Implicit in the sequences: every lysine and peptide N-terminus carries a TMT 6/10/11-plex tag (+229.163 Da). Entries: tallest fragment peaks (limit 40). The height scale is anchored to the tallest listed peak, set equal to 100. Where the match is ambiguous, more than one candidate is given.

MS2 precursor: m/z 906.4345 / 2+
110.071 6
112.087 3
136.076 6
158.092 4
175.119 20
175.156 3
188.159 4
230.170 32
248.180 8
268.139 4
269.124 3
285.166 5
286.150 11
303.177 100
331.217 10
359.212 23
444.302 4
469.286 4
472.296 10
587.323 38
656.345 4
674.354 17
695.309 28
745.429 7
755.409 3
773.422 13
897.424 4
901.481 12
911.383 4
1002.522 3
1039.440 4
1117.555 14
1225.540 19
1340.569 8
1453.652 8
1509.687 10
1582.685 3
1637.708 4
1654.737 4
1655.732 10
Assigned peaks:
112.087  R-NH3 immonium
136.076  Y immonium
158.092  y1-NH3+
175.119  y1+
230.170  whole tag
285.166  y2-H2O+
286.150  y2-NH3+
303.177  y2+
331.217  a1+
359.212  b1+
444.302  a2+
472.296  b2+
587.323  b3+
656.345  b4-H2O+
674.354  b4+
695.309  y5+
745.429  a5+
755.409  b5-H2O+
773.422  b5+
897.424  parent-H2O++
901.481  b6+
911.383  y7+
1002.522  b7+
1039.440  y8+
1117.555  b8+
1225.540  y10+
1340.569  y11+
1453.652  y12+
1509.687  b11+
ID: ELDSVQTDNYDQR (0.99)
Monoisotopic mass: 1810.8536 Da
From protein: Hsp60 (Q27723)
Neutral mass: 1810.854 Da

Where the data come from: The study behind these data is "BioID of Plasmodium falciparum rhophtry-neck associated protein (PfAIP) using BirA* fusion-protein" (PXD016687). Sample from Plasmodium falciparum. The sample: material: schizont-infected erythrocytes; genotype: PfAIP-2xFKBP-GFP with mCherry-FRB-BirA* ligase; extract: streptavidin enrichment of biotinylated proteins; method: TMT labelling, nanoLC-MS/MS Q Exactive Plus, positive DDA; mixed samples: rapalog-treated and untreated. Protease used: trypsin.